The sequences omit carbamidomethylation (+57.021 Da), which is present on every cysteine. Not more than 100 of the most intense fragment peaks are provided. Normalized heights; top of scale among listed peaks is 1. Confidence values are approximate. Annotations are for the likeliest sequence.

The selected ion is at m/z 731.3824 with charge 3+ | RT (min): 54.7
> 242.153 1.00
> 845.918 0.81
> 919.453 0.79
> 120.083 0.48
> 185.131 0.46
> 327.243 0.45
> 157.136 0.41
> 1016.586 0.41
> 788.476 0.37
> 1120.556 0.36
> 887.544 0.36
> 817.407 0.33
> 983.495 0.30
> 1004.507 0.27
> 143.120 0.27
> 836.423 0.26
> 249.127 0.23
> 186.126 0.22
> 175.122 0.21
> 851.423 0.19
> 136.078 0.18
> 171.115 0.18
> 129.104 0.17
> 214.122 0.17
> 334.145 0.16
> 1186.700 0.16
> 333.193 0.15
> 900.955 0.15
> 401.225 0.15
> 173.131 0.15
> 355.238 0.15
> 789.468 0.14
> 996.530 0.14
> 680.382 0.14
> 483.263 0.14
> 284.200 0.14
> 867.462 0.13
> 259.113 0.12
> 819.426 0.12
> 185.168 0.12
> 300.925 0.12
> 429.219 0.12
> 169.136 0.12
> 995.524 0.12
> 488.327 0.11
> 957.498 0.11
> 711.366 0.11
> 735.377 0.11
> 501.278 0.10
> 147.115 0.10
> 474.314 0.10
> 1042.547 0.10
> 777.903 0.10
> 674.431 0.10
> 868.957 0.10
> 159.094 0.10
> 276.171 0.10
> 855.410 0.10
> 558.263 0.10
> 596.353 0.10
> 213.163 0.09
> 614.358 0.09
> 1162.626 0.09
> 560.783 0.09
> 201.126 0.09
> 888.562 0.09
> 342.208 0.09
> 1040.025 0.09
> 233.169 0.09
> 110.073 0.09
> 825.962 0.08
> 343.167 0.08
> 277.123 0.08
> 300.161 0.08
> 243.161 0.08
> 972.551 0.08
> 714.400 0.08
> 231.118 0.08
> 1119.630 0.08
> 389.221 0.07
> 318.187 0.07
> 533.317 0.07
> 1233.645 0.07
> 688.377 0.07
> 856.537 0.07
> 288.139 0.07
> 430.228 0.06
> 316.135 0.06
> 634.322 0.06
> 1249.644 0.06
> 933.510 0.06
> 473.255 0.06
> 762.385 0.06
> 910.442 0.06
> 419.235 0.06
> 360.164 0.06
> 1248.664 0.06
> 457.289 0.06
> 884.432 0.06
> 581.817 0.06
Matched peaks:
| m/z | ion |
|---|---|
| 175.122 | y(1) |
| 276.171 | y(2) |
| 333.193 | y(3) |
| 634.322 | y(6) |
| 735.377 | y(7) |
| 836.423 | y(8) |
| 983.495 | y(9) |
| 1120.556 | y(10) |
| 560.783 | y(10)^2 |
| 1233.645 | y(11) |
| 711.366 | y(13)^2 |
| 817.407 | y(15)^2 |
| 845.918 | y(16)^2 |
| 919.453 | y(17)^2 |
| 1004.507 | y(19)^2 |
| 1040.025 | y(20)^2 |
| 185.131 | b(2) |
| 242.153 | b(3) |
| 355.238 | b(4) |
| 910.442 | y(17)-H2O^2 |
| 157.136 | a(2) |
| 327.243 | a(4) |
| 143.120 | internal GL-CO |
| 171.115 | internal GL |
| 231.118 | internal FT-H2O |
| 249.127 | internal FT |
| 318.187 | internal GLF |
| 389.221 | internal AGLF |
| 110.073 | Imm-H |
| 120.083 | Imm-F |
Suggested sequence: LAGLFGPDSTLHFTTTAEGTR (0.99)
Chemical formula: C97H150N26O32
Precursor error: +15.7 ppm
Cleavages seen: 16 of 20
From protein: Sensor histidine kinase (lytS, A0A1D2L0S9)
Another precursor seems to contribute: EFGLEVNSVVITR, charge 2, m/z 731.91; its peaks: b(2) 277.123, b(3) 334.145, y(4) 488.327, y(6) 674.431, y(7) 788.476, y(8) 887.544, y(9) 1016.586, y(11) 1186.700

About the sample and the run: Sample conditions: material: bacterial cells; medium: meat simulation medium; time: exponential growth phase. Protease used: trypsin. Acquisition: HCD on Q Exactive HF-X.